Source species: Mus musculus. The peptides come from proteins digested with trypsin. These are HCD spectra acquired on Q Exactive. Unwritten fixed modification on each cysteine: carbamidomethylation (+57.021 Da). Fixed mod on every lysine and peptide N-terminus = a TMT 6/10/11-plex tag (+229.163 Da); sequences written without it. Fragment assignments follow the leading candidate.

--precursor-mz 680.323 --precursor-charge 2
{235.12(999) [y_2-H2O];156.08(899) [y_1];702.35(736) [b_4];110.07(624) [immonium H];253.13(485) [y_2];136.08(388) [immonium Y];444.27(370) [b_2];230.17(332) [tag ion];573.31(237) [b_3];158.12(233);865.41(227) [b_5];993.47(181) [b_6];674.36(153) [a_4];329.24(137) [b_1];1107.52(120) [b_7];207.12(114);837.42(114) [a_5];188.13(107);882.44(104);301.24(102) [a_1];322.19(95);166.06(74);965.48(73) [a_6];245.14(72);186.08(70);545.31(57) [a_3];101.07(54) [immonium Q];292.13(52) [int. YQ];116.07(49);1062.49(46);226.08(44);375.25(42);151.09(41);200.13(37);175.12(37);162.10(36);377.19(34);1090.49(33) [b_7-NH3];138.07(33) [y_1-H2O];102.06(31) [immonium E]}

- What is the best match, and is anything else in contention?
  * VDEEYQNPH | very strong, 99%

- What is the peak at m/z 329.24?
  mz=329.24; ion=b_1; description=the first residue (V), charge 1+